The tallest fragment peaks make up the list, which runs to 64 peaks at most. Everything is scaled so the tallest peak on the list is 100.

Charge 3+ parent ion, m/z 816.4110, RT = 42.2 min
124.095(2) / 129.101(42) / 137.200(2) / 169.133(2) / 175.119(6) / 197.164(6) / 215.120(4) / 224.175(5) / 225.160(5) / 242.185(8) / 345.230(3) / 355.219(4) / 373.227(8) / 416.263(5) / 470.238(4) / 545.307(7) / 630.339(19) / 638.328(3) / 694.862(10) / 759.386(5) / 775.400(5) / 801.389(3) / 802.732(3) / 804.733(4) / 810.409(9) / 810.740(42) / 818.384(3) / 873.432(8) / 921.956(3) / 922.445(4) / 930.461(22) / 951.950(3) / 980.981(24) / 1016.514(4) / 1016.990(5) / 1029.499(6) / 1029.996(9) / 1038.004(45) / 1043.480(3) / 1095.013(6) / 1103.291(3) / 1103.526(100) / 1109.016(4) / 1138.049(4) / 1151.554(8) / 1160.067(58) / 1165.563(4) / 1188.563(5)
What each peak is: 175.12 [y1+], 416.26 [y3+], 545.31 [y4+], 775.40 [y6+], 630.34 [y10++], 694.86 [y11++], 759.39 [y12++], 873.43 [y14++], 980.98 [y16++], 1038.00 [y17++], 1103.53 [y18++], 1160.07 [y19++], 242.19 [b2+], 373.23 [b3+], 930.46 [b8+], 1188.56 [b10+], 951.95 [b16++], 921.96 [y15-NH3++], 1029.50 [y17-NH3++], 1095.01 [y18-NH3++], 1151.55 [y19-NH3++], 224.18 [b2-H2O+], 225.16 [b2-NH3+], 355.22 [b3-H2O+], 470.24 [b4-NH3+], 345.23 [a3+], 810.41 [prec-H2O+++], 810.74 [prec-NH3+++], 1030.00 [y17-NH3++ M+1]
What it could be:
1) KLMNTNDLEESRQLTEEIQR [99%]
PTMs: none | Formula: C100H171N31O38S | Mass error: -0.4 ppm | From protein: Legumain (LGMN, Q99538) | Residues: 318-337 | Organism: Homo sapiens | Residues whose order the peaks leave open: T5-N6, D7-L8, S11-L14, T15-E16, I18-Q19

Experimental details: The sample derives from Homo sapiens. Flag-Trap immunoprecipitation of JUNB-FLAG, on-bead reduction (DTT), alkylation (chloroacetamide), overnight Arg-C digestion, C18 desalting; nanoLC (Ultimate 3000, EASY-spray) coupled to Orbitrap Eclipse, label-free DDA. Sample details: strain: HAP1; material: cells; genotype: ADO knockout, transfected with JUNB-FLAG plasmid; health: chronic myelogenous leukemia derived cell line; treatment: non-targeting control siRNA; dose: 25 nM siRNA; medium: IMDM; extract: JUNB-FLAG immunoprecipitation (Flag-Trap), Arg-C digest. Data were collected with HCD fragmentation on Orbitrap Eclipse.